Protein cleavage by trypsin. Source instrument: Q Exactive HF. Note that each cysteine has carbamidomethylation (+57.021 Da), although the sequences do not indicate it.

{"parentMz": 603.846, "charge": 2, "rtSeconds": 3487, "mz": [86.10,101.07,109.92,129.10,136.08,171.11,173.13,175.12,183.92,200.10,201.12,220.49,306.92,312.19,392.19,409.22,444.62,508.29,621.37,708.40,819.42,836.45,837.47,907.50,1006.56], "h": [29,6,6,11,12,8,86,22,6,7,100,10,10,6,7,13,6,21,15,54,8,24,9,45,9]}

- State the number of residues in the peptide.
  Peptide length = 11 residues.

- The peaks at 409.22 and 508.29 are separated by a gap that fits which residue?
  A gap of 99.07 fits valine (V), residue mass 99.07.

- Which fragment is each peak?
  201.12 is b(2) | 173.13 is a(2) | 708.40 is y(6) | 907.50 is y(8) | 86.10 is L/I immonium | 836.45 is y(7) | 175.12 is y(1) | 508.29 is y(4) | 621.37 is y(5) | 409.22 is y(3) | 136.08 is Y immonium | 1006.56 is y(9) | 171.11 is int(VA) | 819.42 is y(7)-NH3 | 392.19 is y(3)-NH3 | 200.10 is int(AQ) | 101.07 is Q immonium

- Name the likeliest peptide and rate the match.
  SLVAQSIVYAR
Match probability: 99%

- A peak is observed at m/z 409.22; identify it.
  m/z 409.22 is assigned as y(3), that is, the last 3 residues (YAR), charge 1+.

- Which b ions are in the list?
  b2.

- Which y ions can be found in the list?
  y1, y3, y4, y5, y6, y7, y8 and y9.

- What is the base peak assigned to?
  The ion at m/z 201.12 is b(2), corresponding to the first 2 residues (SL), charge 1+.